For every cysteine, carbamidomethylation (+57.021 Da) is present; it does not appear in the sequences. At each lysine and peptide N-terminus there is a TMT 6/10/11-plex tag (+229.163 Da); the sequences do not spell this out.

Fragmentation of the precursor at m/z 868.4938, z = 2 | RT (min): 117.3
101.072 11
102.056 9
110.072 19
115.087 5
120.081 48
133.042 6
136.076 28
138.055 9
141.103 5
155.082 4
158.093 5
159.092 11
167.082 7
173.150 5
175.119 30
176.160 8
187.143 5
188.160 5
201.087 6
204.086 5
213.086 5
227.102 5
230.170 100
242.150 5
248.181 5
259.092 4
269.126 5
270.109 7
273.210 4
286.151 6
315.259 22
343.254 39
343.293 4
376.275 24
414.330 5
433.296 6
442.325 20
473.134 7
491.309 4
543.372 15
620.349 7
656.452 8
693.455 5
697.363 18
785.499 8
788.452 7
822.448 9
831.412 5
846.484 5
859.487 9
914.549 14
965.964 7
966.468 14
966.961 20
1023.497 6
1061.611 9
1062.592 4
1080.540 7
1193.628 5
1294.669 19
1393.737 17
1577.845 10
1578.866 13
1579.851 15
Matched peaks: 175.119 y1, 822.448 y7, 1080.540 y9, 1193.628 y10, 1294.669 y11, 1393.737 y12, 697.363 y12²⁺, 343.254 b1, 442.325 b2, 543.372 b3, 656.452 b4, 785.499 b5, 914.549 b6, 1061.611 b7, 158.093 y1-NH3, 286.151 y2-NH3, 315.259 a1, 414.330 a2, 859.487 prec-H2O²⁺, 259.092 EE internal, 101.072 imm Q, 102.056 imm E, 120.081 imm F, 230.170 tag ion
Possible sequences:
1. LVTLEEFLASTQR (99%)
Formula: C75[13C]4H131N18[15N]O24; Error: +0.7 ppm; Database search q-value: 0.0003; Protein: Nucleobindin-1 (NUCB1, A0A8C0N737); Position in protein: 308-320; Species: Canis lupus; Stretches of unproven order: L8-Q12

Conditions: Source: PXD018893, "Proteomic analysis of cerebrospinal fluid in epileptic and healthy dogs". The sample comes from Canis lupus familiaris. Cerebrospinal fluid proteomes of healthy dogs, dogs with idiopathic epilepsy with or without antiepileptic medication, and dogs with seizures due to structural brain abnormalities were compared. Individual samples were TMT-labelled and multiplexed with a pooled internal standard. CSF proteins (35 µg) reduced, alkylated, acetone-precipitated, trypsin-digested, TMT sixplex labelled with pooled internal standard; nanoLC on 50 cm PepMap C18, 120 min gradient, Q Exactive Plus positive mode DDA Top8 with HCD. Experimental condition: material: cerebrospinal fluid. The peptides result from digestion with trypsin. Acquisition instrument: Q Exactive Plus.